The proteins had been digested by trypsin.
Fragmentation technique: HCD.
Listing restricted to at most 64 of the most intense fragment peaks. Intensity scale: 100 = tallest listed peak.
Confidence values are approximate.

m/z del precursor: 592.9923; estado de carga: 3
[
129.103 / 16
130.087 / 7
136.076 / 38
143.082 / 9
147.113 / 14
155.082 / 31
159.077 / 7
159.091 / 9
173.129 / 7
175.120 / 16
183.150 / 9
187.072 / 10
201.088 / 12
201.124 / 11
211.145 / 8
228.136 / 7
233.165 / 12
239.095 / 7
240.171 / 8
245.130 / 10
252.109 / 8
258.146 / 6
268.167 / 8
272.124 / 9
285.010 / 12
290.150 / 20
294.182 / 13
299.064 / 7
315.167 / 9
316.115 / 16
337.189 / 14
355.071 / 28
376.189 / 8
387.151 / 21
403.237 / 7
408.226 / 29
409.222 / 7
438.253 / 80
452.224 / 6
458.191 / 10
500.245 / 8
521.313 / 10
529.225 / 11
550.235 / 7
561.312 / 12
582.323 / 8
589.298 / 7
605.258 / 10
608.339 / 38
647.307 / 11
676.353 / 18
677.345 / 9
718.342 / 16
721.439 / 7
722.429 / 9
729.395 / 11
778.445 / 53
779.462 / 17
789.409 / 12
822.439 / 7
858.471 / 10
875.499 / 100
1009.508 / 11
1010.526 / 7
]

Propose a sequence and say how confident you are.
#1 AAFIDAEALPGISLNFK: near certain

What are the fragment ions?
875.499: y8+ | 438.253: y8++ | 778.445: y7+ | 608.339: y5+ | 155.082: int PG | 408.226: y3+ | 387.151: int DAEA | 290.150: b3+ | 316.115: int DAE | 718.342: b7+ | 129.103: y1-H2O+ | 147.113: y1+ | 294.182: y2+ | 201.088: int AE | 201.124: int IS | 858.471: y8-NH3+ | 521.313: y4+ | 187.072: int DA | 272.124: int AEA | 183.150: int LP-CO | 315.167: int SLN | 143.082: b2+ | 582.323: int PGISLN | 376.189: int FID | 268.167: int LPG | 211.145: int LP | 403.237: b4+ | 228.136: int LN | 589.298: b6+ | 173.129: int IS-CO | 130.087: y1-NH3+ | 159.077: int DA-CO | 258.146: int GIS

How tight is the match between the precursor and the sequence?
Error +5.2 ppm vs. calculated m/z 592.9892.

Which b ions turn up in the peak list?
b2, b3, b4, b6 and b7.

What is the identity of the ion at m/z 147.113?
The annotation at m/z 147.113 is y1+, which stands for the last residue (K), charge 1+.

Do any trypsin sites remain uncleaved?
It has none.